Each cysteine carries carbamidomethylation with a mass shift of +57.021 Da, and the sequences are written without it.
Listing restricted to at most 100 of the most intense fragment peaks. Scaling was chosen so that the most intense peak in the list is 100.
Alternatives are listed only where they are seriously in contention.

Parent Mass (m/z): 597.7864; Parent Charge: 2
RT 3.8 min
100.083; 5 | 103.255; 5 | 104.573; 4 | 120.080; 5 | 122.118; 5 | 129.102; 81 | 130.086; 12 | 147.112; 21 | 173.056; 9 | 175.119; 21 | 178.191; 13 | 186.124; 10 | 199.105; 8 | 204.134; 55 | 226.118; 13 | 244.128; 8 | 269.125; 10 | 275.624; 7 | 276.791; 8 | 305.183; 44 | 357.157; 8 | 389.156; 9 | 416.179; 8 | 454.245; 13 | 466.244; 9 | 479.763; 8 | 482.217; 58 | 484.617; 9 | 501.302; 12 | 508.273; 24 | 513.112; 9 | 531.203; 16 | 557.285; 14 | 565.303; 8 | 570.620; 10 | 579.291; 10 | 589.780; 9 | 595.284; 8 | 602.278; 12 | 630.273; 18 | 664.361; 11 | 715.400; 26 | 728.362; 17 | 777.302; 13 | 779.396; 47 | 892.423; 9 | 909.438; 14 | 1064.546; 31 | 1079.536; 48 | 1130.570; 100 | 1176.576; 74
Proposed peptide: DGDKDVM[Oxidation]ITGK
Conf.: high, 99%
Theoretical neutral mass: 1193.5598 Da
Mass error: -1.3 ppm
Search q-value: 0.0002
Measured neutral mass: 1193.558 Da
Order not fixed by the main ion series: none
Explained peaks: 129.102 y1-H2O | 130.086 y1-NH3 | 147.112 y1 | 173.056 b2 | 186.124 y2-H2O | 204.134 y2 | 305.183 y3 | 389.156 b7^2 | 416.179 b4 | 454.245 y8^2 | 501.302 y5-CH4SO | 531.203 b5 | 565.303 y5 | 602.278 a6 | 630.273 b6 | 664.361 y6 | 715.400 y7-CH4SO | 777.302 b7 | 779.396 y7 | 1079.536 y10

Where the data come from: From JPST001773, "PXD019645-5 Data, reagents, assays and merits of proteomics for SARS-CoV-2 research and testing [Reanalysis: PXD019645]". The digest was prepared with trypsin. Instrument for these spectra: Orbitrap Fusion Lumos.